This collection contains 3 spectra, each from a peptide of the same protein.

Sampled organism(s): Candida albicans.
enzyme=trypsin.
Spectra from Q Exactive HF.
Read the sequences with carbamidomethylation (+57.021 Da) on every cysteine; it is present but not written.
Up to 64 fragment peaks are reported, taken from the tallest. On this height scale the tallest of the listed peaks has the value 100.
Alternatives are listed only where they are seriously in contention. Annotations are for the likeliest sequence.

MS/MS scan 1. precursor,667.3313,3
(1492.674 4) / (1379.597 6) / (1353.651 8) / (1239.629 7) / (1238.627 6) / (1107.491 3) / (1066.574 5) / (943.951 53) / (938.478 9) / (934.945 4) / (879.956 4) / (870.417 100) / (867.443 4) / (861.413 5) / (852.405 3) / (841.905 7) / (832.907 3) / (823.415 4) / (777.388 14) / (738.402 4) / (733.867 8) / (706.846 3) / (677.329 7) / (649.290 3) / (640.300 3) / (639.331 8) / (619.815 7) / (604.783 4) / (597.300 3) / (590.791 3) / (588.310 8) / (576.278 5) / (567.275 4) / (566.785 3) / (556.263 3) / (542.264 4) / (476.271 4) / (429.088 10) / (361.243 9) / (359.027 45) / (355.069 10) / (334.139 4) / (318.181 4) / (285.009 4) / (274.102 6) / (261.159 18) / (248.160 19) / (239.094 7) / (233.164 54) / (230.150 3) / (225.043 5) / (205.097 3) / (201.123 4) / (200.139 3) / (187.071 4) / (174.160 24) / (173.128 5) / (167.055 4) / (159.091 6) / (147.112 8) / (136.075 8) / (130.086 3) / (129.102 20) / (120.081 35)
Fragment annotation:
| m/z | ion |
|---|---|
| 147.112 | y1+ +K |
| 248.160 | y2+ +T |
| 361.243 | y3+ +I |
| 476.271 | y4+ +D |
| 639.331 | y5+ +Y |
| 738.402 | y6+ +V |
| 867.443 | y7+ +E |
| 938.478 | y8+ +A |
| 1066.574 | y9+ +K |
| 1238.627 | y11+ +GD |
| 619.815 | y11++ |
| 1353.651 | y12+ +D |
| 677.329 | y12++ |
| 733.867 | y13++ +I |
| 777.388 | y14++ +S |
| 841.905 | y15++ +E |
| 870.417 | y16++ +G |
| 943.951 | y17++ +F |
| 261.159 | b2+ +IF |
| 318.181 | b3+ +G |
| 567.275 | b11++ |
| 129.102 | y1-H2O+ |
| 130.086 | y1-NH3+ |
| 230.150 | y2-H2O+ |
| 832.907 | y15-H2O++ |
| 861.413 | y16-H2O++ |
| 934.945 | y17-H2O++ |
| 233.164 | a2+ |
| 173.128 | internal SI-CO |
| 187.071 | internal GE |
| 200.139 | internal KA |
| 201.123 | internal SI |
| 205.097 | internal FG |
| 274.102 | internal GES |
| 334.139 | internal FGE |
| 120.081 | imm F |
| 136.075 | imm Y |
| 1239.629 | y11+ isotope |
Likeliest peptide: IFGESIDGDKAEVYDITK
Match confidence: confident

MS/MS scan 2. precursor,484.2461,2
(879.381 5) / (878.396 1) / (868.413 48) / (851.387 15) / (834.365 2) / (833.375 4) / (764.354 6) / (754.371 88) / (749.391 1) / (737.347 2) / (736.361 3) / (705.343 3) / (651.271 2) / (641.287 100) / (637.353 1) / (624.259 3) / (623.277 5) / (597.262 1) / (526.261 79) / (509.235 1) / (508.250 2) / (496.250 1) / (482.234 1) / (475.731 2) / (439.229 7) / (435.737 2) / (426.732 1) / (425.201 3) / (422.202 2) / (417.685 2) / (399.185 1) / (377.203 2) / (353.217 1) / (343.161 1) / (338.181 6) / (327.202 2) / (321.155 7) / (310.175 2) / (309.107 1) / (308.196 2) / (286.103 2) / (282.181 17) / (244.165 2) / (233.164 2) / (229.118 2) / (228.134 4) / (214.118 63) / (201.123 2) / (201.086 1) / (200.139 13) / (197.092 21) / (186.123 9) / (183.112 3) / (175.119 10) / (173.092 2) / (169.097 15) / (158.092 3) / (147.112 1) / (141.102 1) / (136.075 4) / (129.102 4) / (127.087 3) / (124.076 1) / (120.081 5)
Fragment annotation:
| m/z | ion |
|---|---|
| 175.119 | y1+ +R |
| 338.181 | y2+ +Y |
| 439.229 | y3+ +T |
| 526.261 | y4+ +S |
| 641.287 | y5+ +D |
| 754.371 | y6+ +I |
| 868.413 | y7+ +N |
| 214.118 | b2+ +VN |
| 327.202 | b3+ +I |
| 158.092 | y1-NH3+ |
| 321.155 | y2-NH3+ |
| 422.202 | y3-NH3+ |
| 508.250 | y4-H2O+ |
| 509.235 | y4-NH3+ |
| 623.277 | y5-H2O+ |
| 624.259 | y5-NH3+ |
| 736.361 | y6-H2O+ |
| 737.347 | y6-NH3+ |
| 851.387 | y7-NH3+ |
| 197.092 | b2-NH3+ |
| 310.175 | b3-NH3+ |
| 425.201 | b4-NH3+ |
| 186.123 | a2+ |
| 475.731 | precursor-NH3++ |
| 200.139 | internal NI-CO |
| 201.123 | internal ID-CO |
| 228.134 | internal NI |
| 229.118 | internal ID |
| 343.161 | internal NID |
| 136.075 | imm Y |
Likeliest peptide: VNIDSTYR
Match confidence: confident

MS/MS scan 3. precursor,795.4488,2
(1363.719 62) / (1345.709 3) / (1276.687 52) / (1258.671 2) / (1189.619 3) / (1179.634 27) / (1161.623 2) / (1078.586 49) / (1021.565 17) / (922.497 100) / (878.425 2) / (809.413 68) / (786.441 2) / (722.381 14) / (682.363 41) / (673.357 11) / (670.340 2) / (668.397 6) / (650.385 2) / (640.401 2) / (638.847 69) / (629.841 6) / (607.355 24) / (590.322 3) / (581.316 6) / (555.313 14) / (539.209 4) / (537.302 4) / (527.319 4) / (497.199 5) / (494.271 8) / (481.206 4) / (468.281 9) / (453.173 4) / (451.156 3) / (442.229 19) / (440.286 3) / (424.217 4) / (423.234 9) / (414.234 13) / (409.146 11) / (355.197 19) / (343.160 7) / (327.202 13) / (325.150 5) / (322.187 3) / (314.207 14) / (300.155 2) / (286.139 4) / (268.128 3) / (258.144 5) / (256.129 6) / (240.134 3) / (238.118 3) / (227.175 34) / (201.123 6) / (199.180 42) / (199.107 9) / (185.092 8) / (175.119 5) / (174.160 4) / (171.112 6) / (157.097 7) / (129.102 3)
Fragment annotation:
| m/z | ion |
|---|---|
| 175.119 | y1+ +R |
| 322.187 | y2+ +F |
| 423.234 | y3+ +T |
| 494.271 | y4+ +A |
| 607.355 | y5+ +L |
| 722.381 | y6+ +D |
| 809.413 | y7+ +S |
| 922.497 | y8+ +I |
| 1021.565 | y9+ +V |
| 1078.586 | y10+ +G |
| 1179.634 | y11+ +T |
| 590.322 | y11++ |
| 1276.687 | y12+ +P |
| 638.847 | y12++ |
| 1363.719 | y13+ +S |
| 682.363 | y13++ |
| 227.175 | b2+ +II |
| 314.207 | b3+ +S |
| 668.397 | b7+ |
| 1161.623 | y11-H2O+ |
| 581.316 | y11-H2O++ |
| 1258.671 | y12-H2O+ |
| 629.841 | y12-H2O++ |
| 1345.709 | y13-H2O+ |
| 673.357 | y13-H2O++ |
| 650.385 | b7-H2O+ |
| 199.180 | a2+ |
| 640.401 | a7+ |
| 786.441 | precursor-H2O++ |
| 129.102 | internal GV-CO |
| 157.097 | internal GV |
| 171.112 | internal PT-CO |
| 185.092 | internal SP |
| 199.107 | internal PT |
| 201.123 | internal IS |
| 238.118 | internal PTG-H2O |
| 240.134 | internal TGV-H2O |
| 256.129 | internal PTG |
| 258.144 | internal TGV |
| 268.128 | internal SPT-H2O |
| 286.139 | internal SPT |
| 300.155 | internal DLA |
| 343.160 | internal SPTG |
| 355.197 | internal PTGV |
| 468.281 | internal PTGVI |
| 555.313 | internal PTGVIS |
Likeliest peptide: IISPTGVISDLATFR
Match confidence: confident

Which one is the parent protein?
Kexin (KEX2, A0A1D8PEG3).

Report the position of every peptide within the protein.
VNIDSTYR (560-567), IISPTGVISDLATFR (574-588), IFGESIDGDKAEVYDITK (641-658).

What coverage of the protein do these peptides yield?
Coverage: 41 of 936 residues, 4%.